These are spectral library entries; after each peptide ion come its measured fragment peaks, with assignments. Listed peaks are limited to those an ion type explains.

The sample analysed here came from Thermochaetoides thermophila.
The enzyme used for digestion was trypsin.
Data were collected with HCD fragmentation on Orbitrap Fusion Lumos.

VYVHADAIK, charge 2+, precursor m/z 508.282
209.103 6 int. HA
235.144 100 a2
237.135 8 int. VH
258.109 4 int. ADA
260.196 5 y2
263.139 66 b2
324.130 9 int. HAD
327.682 48 y6^2
331.234 11 y3
377.217 41 y7^2
395.168 16 int. HADA
423.199 8 int. VHAD
446.261 12 y4
458.748 37 y8^2
499.271 6 b4
517.298 40 y5
570.305 4 b5
636.348 5 y6-H2O
654.357 90 y6
685.331 13 b6
728.372 5 a7
753.425 85 y7
756.368 36 b7
841.460 4 a8
869.456 8 b8
916.491 30 y8
ID confidence: 0.99

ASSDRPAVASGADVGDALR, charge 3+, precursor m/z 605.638
187.108 7 int. DV-CO
198.087 5 int. ASG-H2O
215.103 2 int. DV
216.098 7 int. ASG
244.093 10 int. GAD
271.177 2 y2-NH3
288.203 3 y2
315.167 2 int. VASG
331.125 13 int. SGAD
343.165 4 b7^2
359.241 28 y3
392.702 8 b8^2
428.220 8 b9^2
462.731 4 b10-H2O^2
471.736 4 b10^2
474.268 12 y4
491.242 8 b11-H2O^2
500.247 4 b11^2
514.262 2 y5-NH3
517.237 7 b5
531.289 100 y5
535.765 2 b12^2
584.274 2 b13-H2O^2
593.279 3 b13^2
614.290 3 b6
630.358 48 y6
657.332 4 a7
685.327 22 b7
727.890 2 y15^2
745.385 61 y7
756.399 15 a8
766.385 4 b8-H2O
784.395 49 b8
816.422 18 y8
819.914 4 y17-H2O^2
827.438 11 a9
828.919 17 y17^2
855.432 43 b9
863.430 2 y18-H2O^2
872.435 7 y18^2
873.443 34 y9
914.469 4 a10
924.454 3 b10-H2O
942.464 16 b10
960.475 30 y10
971.486 3 a11
999.486 18 b11
1031.512 12 y11
1042.528 4 a12
1070.523 6 b12
1167.540 3 b13-H2O
1185.550 28 b13
ID confidence: 0.99

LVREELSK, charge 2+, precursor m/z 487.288
185.165 17 a2
213.160 3 b2
216.134 25 y2-H2O
217.119 3 y2-NH3
234.145 59 y2
314.177 6 b5^2
329.218 2 y3-H2O
347.229 13 y3
369.261 6 b3
370.719 2 b6^2
430.745 4 y7^2
458.262 2 y4-H2O
470.309 3 a4
476.273 4 y4
478.282 33 prec-H2O^2
498.304 10 b4
514.264 3 int. VREE
599.351 11 a5
605.315 5 y5
627.346 100 b5
712.435 23 a6
740.430 88 b6
743.406 3 y6-H2O
744.390 9 y6-NH3
761.415 15 y6
799.467 22 a7
809.451 22 b7-H2O
827.462 79 b7
843.455 7 y7-NH3
860.482 6 y7
ID confidence: 0.99

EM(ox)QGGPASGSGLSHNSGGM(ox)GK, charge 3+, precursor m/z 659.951
204.134 16 y2
212.103 13 int. GGP
213.087 16 b2-CH4SO
259.074 82 b2-H2O
276.100 17 int. M(ox)Q
277.085 33 b2
387.133 32 b3-H2O
444.154 35 b4-H2O
445.693 16 y9^2
465.212 10 y5
501.175 21 b5-H2O
530.749 14 y11^2
542.263 9 y12-CH4SO^2
552.245 15 y6
574.263 9 y12^2
598.232 11 b6-H2O
602.288 13 y7-CH4SO
602.772 39 y13^2
614.288 12 y14-CH4SO^2
646.288 65 y14^2
666.289 21 y7
681.806 23 y15^2
698.333 30 y16-CH4SO^2
726.844 19 y17-CH4SO^2
730.333 100 y16^2
749.841 10 y17-H2O^2
750.331 13 y17-NH3^2
755.354 28 y18-CH4SO^2
758.843 49 y17^2
759.345 52 y17^2+i
778.849 12 y18-NH3^2
787.355 67 y18^2
787.855 78 y18^2+i
803.344 19 y8
826.379 19 y9-CH4SO
842.375 12 y19-H2O^2
842.874 55 y19-NH3^2
851.386 15 y19^2
851.885 21 y19^2+i
890.376 33 y9
1140.539 13 y13-CH4SO
1147.513 10 y12
1204.538 13 y13
1291.565 23 y14
ID confidence: 0.99

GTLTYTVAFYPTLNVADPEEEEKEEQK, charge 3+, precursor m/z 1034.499
181.097 6 int. PT-H2O
187.144 5 int. TL-CO
197.128 4 int. TL-H2O
199.107 5 int. PT
201.123 4 int. TV
215.138 8 int. TL
237.123 5 int. TY-CO
247.107 5 int. TY-H2O
254.149 15 b3-H2O
265.117 8 int. TY
272.160 11 b3
275.170 5 y2
294.181 5 int. PTL-H2O
312.191 5 int. PTL
318.180 6 int. VAF
327.202 7 int. LNV
355.197 18 b4-H2O
373.207 8 b4
426.234 13 int. PTLN
518.259 9 b5-H2O
525.302 9 int. PTLNV
533.256 7 y4
596.340 4 int. PTLNVA
614.231 4 int. PEEEE
619.308 6 b6-H2O
637.789 5 y10^2
661.348 8 y5
718.375 4 b7-H2O
790.395 8 y6
919.436 5 y7
984.462 7 y17-NH3^2
992.968 41 y17^2
1048.476 6 y8
1074.499 20 y18^2
1148.032 9 y19^2
1183.553 6 y20^2
1233.082 4 y21^2
1256.557 6 y10-H2O
1274.572 100 y10
1389.597 15 y11
1460.637 30 y12
1559.704 8 y13
1656.726 4 y14-NH3
1673.747 13 y14
1984.923 14 y17
ID confidence: 0.99